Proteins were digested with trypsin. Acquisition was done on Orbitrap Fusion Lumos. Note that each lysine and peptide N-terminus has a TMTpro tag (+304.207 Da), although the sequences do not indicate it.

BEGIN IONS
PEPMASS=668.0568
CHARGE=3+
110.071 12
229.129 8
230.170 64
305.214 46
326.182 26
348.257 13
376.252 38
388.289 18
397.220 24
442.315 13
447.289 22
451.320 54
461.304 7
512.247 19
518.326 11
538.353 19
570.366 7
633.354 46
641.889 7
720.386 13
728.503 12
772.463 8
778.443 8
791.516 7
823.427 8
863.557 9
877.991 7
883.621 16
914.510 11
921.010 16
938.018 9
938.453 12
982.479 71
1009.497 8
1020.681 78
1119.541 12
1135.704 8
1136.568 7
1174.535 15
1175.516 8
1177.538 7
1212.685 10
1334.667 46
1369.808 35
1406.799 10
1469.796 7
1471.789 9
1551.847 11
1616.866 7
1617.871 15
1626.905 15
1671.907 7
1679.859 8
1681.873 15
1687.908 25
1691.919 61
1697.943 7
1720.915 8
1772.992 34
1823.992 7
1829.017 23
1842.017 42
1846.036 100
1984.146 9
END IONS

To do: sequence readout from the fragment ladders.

In neutral form, the 3+ precursor at m/z 668.0568 has a mass of 2001.149 Da.

Series: y; read from: C-terminus; start: water plus a proton (19.018):
y1 451.320: +432.302 = K(+304.21)
y2 883.621: +432.301 = K(+304.21)
y3 1020.681: +137.060 = H
y4 1135.704: +115.023 = D
y6 1369.808: +234.104 = a gap that may be A + Y, or F + S, or H + P (this step gives no order)
y? 1626.905: +257.097 = a gap that may be A + W, or E + Q (this step gives no order)
End of the y ladder to MH+: 375.25 = A with the terminal +304.21

b series (read from the N-terminus; start 1.007, a proton):
b1 376.252: +375.245 = A with the terminal +304.21
b2 447.289: +71.037 = A
b3 518.326: +71.037 = A
b4 633.354: +115.028 = D
b5 720.386: +87.032 = S
b7 982.479: +262.093 = a gap that may be D + F, or M + M (this step gives no order)
b8 1119.541: +137.062 = H
b9 1551.847: +432.306 = K(+304.21)
From the last b ion to the whole peptide (MH+ - H2O): 432.30 = K(+304.21)

From b 720.386, y 1135.704 and the neutral mass: 147.07 = F

The peptide assignment is AAADSFDHKK, for which the calculated mass is 2001.147 Da.

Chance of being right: 0.99
Fragment assignments: 1020.681: y3 | 982.479: b7 | 451.320: y1 | 633.354: b4 | 305.214: cleaved tag | 376.252: b1 | 1369.808: y6 | 447.289: b2 | 883.621: y2 | 1626.905: y9 | 348.257: a1 | 442.315: y2^2 | 720.386: b5 | 110.071: imm H | 1119.541: b8 | 518.326: b3 | 1551.847: b9 | 778.443: y8^2 | 1135.704: y4 | 641.889: y5^2